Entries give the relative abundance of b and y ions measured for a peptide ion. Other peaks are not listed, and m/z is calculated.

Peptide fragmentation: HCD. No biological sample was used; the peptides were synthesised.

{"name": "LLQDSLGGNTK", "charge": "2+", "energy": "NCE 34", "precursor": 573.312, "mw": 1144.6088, "mz": [147.113, 227.175, 248.160, 355.234, 362.203, 419.225, 460.228, 476.246, 516.770, 557.293, 589.330, 676.362, 791.389, 919.448, 1032.532], "intensity": [9, 30, 17, 7, 11, 21, 4, 100, 3, 1, 27, 56, 84, 57, 15], "label": ["y1", "b2", "y2", "b3", "y3", "y4", "y9^2", "y5", "y10^2", "b5", "y6", "y7", "y8", "y9", "y10"]}

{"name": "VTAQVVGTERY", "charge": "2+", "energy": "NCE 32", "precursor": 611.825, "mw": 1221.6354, "mz": [201.123, 272.160, 338.182, 400.219, 499.287, 568.273, 625.294, 724.362, 823.431, 951.489, 1022.527, 1123.574], "intensity": [23, 1, 7, 24, 9, 7, 71, 100, 61, 27, 40, 12], "label": ["b2", "b3", "y2", "b4", "b5", "y4", "y5", "y6", "y7", "y8", "y9", "y10"]}

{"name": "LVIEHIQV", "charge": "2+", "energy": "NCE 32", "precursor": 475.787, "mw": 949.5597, "mz": [118.086, 213.160, 246.145, 359.229, 496.288, 592.345, 625.330, 738.414, 837.483], "intensity": [16, 61, 7, 6, 39, 33, 16, 100, 24], "label": ["y1", "b2", "y2", "y3", "y4", "b5", "y5", "y6", "y7"]}

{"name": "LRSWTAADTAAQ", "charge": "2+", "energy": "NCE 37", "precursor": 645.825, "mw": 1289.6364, "mz": [147.076, 218.114, 270.192, 289.151, 357.224, 358.198, 393.716, 451.230, 501.754, 543.304, 644.352, 715.389, 786.426, 901.453, 1002.500, 1073.537, 1144.575], "intensity": [100, 47, 6, 2, 4, 3, 3, 3, 9, 5, 11, 29, 22, 73, 19, 20, 11], "label": ["y1", "y2", "b2", "y3", "b3", "b6^2", "b7^2", "b8^2", "b9^2", "b4", "b5", "b6", "b7", "b8", "b9", "b10", "b11"]}

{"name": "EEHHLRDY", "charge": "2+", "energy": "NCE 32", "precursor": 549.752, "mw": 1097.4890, "mz": [182.081, 259.092, 267.109, 297.108, 352.180, 396.151, 401.701, 420.709, 453.209, 459.215, 485.230, 533.210, 566.293, 646.294, 703.352, 840.411], "intensity": [13, 4, 6, 3, 17, 26, 14, 100, 24, 43, 14, 9, 46, 4, 86, 16], "label": ["y1", "b2", "b4^2", "y2", "y5^2", "b3", "b6^2", "y6^2", "y3", "b7^2", "y7^2", "b4", "y4", "b5", "y5", "y6"]}

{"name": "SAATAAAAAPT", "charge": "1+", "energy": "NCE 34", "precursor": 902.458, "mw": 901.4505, "mz": [159.076, 217.118, 230.114, 288.155, 331.161, 402.198, 473.235, 544.273, 615.310, 686.347], "intensity": [12, 54, 30, 9, 19, 36, 69, 100, 60, 9], "label": ["b2", "y2", "b3", "y3", "b4", "b5", "b6", "b7", "b8", "b9"]}

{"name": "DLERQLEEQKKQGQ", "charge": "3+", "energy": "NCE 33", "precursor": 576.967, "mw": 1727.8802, "mz": [147.076, 204.098, 229.118, 294.677, 321.664, 332.156, 358.161, 358.706, 378.206, 423.227, 442.727, 460.251, 487.749, 507.249, 514.262, 544.291, 588.346, 642.321, 686.371, 699.373, 716.405, 750.892, 755.405, 763.402, 791.913, 845.448, 884.447, 974.490, 1013.490, 1141.548], "intensity": [52, 19, 57, 10, 33, 14, 5, 19, 14, 24, 14, 52, 10, 5, 29, 5, 57, 100, 14, 43, 19, 38, 67, 24, 24, 19, 62, 10, 33, 10], "label": ["y1", "y2", "b2", "y5^2", "b5^2", "y3", "b3", "y6^2", "b6^2", "y7^2", "b7^2", "y4", "y8^2", "b8^2", "b4", "y9^2", "y5", "b5", "y11^2", "b11^2", "y6", "y12^2", "b6", "b12^2", "b13^2", "y7", "b7", "y8", "b8", "b9"]}

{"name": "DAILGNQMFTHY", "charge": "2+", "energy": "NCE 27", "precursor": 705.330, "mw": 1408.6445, "mz": [182.081, 187.071, 300.155, 319.140, 413.239, 420.188, 470.261, 470.703, 499.213, 555.755, 567.256, 584.304, 612.298, 698.297, 712.362, 826.355, 843.403, 940.398, 997.420, 1110.504, 1223.588], "intensity": [8, 26, 98, 11, 13, 11, 4, 3, 1, 24, 18, 1, 14, 15, 4, 9, 3, 16, 100, 67, 3], "label": ["y1", "b2", "b3", "y2", "b4", "y3", "b5", "y7^2", "y8^2", "y9^2", "y4", "b6", "y10^2", "y5", "b7", "y6", "b8", "y7", "y8", "y9", "y10"]}

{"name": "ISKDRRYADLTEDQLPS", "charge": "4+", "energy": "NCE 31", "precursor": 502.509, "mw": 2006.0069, "mz": [106.050, 203.103, 316.187, 369.196, 440.574, 444.245, 483.588, 521.930, 553.291, 559.272, 564.616, 602.311, 609.833, 660.357, 724.878, 782.392, 846.421], "intensity": [3, 100, 2, 4, 2, 2, 2, 12, 21, 2, 2, 2, 11, 12, 19, 54, 58], "label": ["y1", "y2", "y3", "b9^3", "b11^3", "y4", "b12^3", "y13^3", "b9^2", "y5", "b14^3", "b15^3", "b10^2", "b11^2", "b12^2", "y13^2", "b14^2"]}

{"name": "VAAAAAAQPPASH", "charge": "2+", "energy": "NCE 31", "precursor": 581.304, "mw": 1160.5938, "mz": [156.077, 171.113, 242.150, 243.109, 313.187, 384.224, 411.199, 425.214, 455.261, 508.251, 526.298, 636.310, 654.357, 707.347, 778.384, 849.421, 920.458, 991.496], "intensity": [3, 20, 27, 2, 16, 14, 6, 1, 10, 100, 5, 4, 3, 14, 17, 13, 6, 4], "label": ["y1", "b2", "b3", "y2", "b4", "b5", "y4", "y9^2", "b6", "y5", "b7", "y6", "b8", "y7", "y8", "y9", "y10", "y11"]}

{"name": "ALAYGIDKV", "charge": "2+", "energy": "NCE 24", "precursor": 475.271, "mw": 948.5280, "mz": [118.086, 185.128, 246.181, 256.166, 347.692, 361.208, 383.211, 416.732, 419.229, 439.753, 474.292, 476.250, 531.314, 589.334, 694.377, 704.361, 765.414, 832.456, 878.498], "intensity": [3, 62, 5, 28, 3, 7, 7, 1, 4, 5, 4, 2, 38, 2, 44, 2, 100, 2, 3], "label": ["y1", "b2", "y2", "b3", "y6^2", "y3", "y7^2", "b8^2", "b4", "y8^2", "y4", "b5", "y5", "b6", "y6", "b7", "y7", "b8", "y8"]}

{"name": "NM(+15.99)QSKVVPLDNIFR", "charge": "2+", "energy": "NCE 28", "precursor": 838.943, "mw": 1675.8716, "mz": [175.119, 262.086, 390.144, 477.176, 549.314, 605.271, 704.340, 708.404, 781.922, 803.408, 874.478, 973.547, 1072.615, 1128.572, 1200.710, 1287.742], "intensity": [12, 19, 6, 12, 31, 6, 19, 12, 12, 38, 100, 50, 38, 12, 12, 12], "label": ["y1", "b2", "b3", "b4", "y4", "b5", "b6", "y12^2", "y13^2", "b7", "y7", "y8", "y9", "b10", "y10", "y11"]}

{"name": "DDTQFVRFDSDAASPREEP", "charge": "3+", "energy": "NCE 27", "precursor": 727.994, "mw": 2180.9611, "mz": [116.071, 231.061, 314.158, 332.109, 357.674, 393.193, 428.712, 460.167, 530.257, 562.754, 606.270, 607.236, 627.310, 663.784, 699.302, 706.304, 714.342, 734.821, 738.839, 778.337, 785.379, 788.374, 856.416, 861.908, 862.405, 904.914, 925.937, 969.435, 971.443, 976.461, 1009.474, 1033.974, 1058.475, 1124.501, 1173.502, 1211.533, 1320.570, 1326.560, 1397.597, 1468.634], "intensity": [31, 24, 12, 16, 7, 2, 3, 14, 4, 5, 4, 18, 81, 17, 16, 9, 100, 7, 56, 4, 77, 60, 31, 97, 95, 3, 33, 3, 13, 18, 6, 43, 14, 10, 2, 5, 3, 10, 5, 3], "label": ["y1", "b2", "y5^2", "b3", "y6^2", "y7^2", "y8^2", "b4", "y4", "b9^2", "b10^2", "b5", "y5", "b11^2", "b12^2", "b6", "y6", "b13^2", "y13^2", "b14^2", "y7", "y14^2", "y8", "y15^2", "b7", "b16^2", "y16^2", "b17^2", "y9", "y17^2", "b8", "y18^2", "y10", "b9", "y11", "b10", "y12", "b11", "b12", "b13"]}